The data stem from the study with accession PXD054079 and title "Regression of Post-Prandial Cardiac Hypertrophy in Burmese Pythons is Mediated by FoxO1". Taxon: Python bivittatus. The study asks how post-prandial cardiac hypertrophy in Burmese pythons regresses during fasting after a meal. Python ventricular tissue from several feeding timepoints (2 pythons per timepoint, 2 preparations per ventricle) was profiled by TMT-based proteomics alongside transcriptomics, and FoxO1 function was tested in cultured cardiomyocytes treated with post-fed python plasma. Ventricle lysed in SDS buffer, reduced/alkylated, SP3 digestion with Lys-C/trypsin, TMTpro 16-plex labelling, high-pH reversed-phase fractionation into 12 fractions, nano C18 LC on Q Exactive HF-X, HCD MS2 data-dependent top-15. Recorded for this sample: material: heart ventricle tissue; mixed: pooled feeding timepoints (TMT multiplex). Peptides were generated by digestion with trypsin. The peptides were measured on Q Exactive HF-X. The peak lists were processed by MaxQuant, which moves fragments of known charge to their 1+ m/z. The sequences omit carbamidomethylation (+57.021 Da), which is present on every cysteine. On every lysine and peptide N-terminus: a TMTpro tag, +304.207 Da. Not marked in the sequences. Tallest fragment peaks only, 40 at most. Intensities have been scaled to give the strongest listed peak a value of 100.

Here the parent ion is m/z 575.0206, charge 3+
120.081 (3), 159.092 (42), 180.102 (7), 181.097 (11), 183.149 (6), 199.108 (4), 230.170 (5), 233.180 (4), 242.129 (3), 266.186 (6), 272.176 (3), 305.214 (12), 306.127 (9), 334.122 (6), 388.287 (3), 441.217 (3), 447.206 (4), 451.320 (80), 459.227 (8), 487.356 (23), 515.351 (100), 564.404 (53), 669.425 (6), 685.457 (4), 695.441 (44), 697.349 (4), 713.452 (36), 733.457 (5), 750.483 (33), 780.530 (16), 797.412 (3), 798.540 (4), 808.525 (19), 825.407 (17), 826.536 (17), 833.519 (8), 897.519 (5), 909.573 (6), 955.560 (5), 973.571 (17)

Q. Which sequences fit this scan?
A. {"PIPTIM(+15.99)WLK": "99%"}

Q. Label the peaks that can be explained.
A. 159.092 immonium W | 181.097 int(PT-H2O) | 199.108 int(PT) | 305.214 intact tag | 306.127 int(M(+15.99)W-CO) | 334.122 int(M(+15.99)W) | 447.206 int(IM(+15.99)W) | 451.320 y1+ | 459.227 int(PTIM(+15.99)) | 487.356 a2+ | 515.351 b2+ | 564.404 y2+ | 685.457 a4+ | 695.441 b4-H2O+ | 713.452 b4+ | 733.457 y3-NH3+ | 750.483 y3+ | 798.540 a5+ | 808.525 b5-H2O+ | 826.536 b5+ | 833.519 y4-CH4SO+ | 897.519 y4+ | 909.573 b6-CH4SO+ | 955.560 b6-H2O+ | 973.571 b6+